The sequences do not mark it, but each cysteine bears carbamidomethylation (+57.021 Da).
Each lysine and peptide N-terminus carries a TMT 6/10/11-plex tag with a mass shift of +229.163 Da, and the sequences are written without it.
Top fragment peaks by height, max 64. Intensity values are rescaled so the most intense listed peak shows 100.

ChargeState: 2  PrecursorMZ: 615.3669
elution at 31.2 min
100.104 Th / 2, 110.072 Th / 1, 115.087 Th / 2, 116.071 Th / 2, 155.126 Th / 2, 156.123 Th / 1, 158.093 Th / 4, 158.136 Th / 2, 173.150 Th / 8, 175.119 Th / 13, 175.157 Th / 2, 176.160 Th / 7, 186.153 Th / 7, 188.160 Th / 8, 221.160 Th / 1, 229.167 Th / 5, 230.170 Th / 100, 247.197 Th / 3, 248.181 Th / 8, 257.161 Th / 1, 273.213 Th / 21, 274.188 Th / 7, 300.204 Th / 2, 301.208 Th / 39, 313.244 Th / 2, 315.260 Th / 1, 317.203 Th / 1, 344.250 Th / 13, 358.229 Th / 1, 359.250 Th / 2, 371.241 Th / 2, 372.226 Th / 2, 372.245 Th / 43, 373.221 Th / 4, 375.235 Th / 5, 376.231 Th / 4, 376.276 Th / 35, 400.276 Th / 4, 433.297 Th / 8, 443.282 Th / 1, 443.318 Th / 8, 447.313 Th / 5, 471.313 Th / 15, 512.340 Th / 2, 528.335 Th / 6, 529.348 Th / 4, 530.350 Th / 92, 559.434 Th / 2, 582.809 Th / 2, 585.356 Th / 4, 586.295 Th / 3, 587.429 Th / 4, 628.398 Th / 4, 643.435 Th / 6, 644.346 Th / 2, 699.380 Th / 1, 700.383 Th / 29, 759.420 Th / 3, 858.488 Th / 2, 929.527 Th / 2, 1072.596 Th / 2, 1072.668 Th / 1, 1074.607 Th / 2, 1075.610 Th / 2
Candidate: AAVGGDPGK
Estimated probability: 0.99
Formula: C48[13C]8H94N12[15N]2O16 | Theoretical neutral mass: 1228.7181 Da | Share of listed intensity explained: 73% | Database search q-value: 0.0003 | Protein match: Uncharacterized protein (EHUX00137_LOCUS17972, A0A7S3WDH2) | Location: 537-545 | Protein's organism: Emiliania huxleyi
Identified fragments:
100.104 Th / 2 "unassigned", 110.072 Th / 1 "unassigned", 115.087 Th / 2 "unassigned", 116.071 Th / 2 "unassigned", 155.126 Th / 2 "unassigned", 156.123 Th / 1 "unassigned", 158.093 Th / 4 "unassigned", 158.136 Th / 2 "unassigned", 173.150 Th / 8 "unassigned", 175.119 Th / 13 "unassigned", 175.157 Th / 2 "unassigned", 176.160 Th / 7 "unassigned", 186.153 Th / 7 "unassigned", 188.160 Th / 8 "unassigned", 221.160 Th / 1 "unassigned", 229.167 Th / 5 "unassigned", 230.170 Th / 100 "tag ion", 247.197 Th / 3 "unassigned", 248.181 Th / 8 "unassigned", 257.161 Th / 1 "unassigned", 273.213 Th / 21 "a1", 274.188 Th / 7 "unassigned", 300.204 Th / 2 "unassigned", 301.208 Th / 39 "b1", 313.244 Th / 2 "unassigned", 315.260 Th / 1 "unassigned", 317.203 Th / 1 "unassigned", 344.250 Th / 13 "a2", 358.229 Th / 1 "unassigned", 359.250 Th / 2 "y1-NH3", 371.241 Th / 2 "unassigned", 372.226 Th / 2 "unassigned", 372.245 Th / 43 "b2", 373.221 Th / 4 "unassigned", 375.235 Th / 5 "unassigned", 376.231 Th / 4 "unassigned", 376.276 Th / 35 "y1", 400.276 Th / 4 "unassigned", 433.297 Th / 8 "y2", 443.282 Th / 1 "unassigned", 443.318 Th / 8 "a3", 447.313 Th / 5 "unassigned", 471.313 Th / 15 "b3", 512.340 Th / 2 "y3-H2O", 528.335 Th / 6 "b4", 529.348 Th / 4 "unassigned", 530.350 Th / 92 "y3", 559.434 Th / 2 "unassigned", 582.809 Th / 2 "unassigned", 585.356 Th / 4 "b5", 586.295 Th / 3 "unassigned", 587.429 Th / 4 "unassigned", 628.398 Th / 4 "unassigned", 643.435 Th / 6 "unassigned", 644.346 Th / 2 "unassigned", 699.380 Th / 1 "unassigned", 700.383 Th / 29 "b6", 759.420 Th / 3 "y6", 858.488 Th / 2 "y7", 929.527 Th / 2 "y8", 1072.596 Th / 2 "unassigned", 1072.668 Th / 1 "unassigned", 1074.607 Th / 2 "unassigned", 1075.610 Th / 2 "unassigned"

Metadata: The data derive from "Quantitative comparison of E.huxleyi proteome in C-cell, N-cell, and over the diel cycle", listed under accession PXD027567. Biological source: Emiliania huxleyi. Proteins were digested with trypsin. MS2 spectra: HCD, acquired on Q Exactive HF.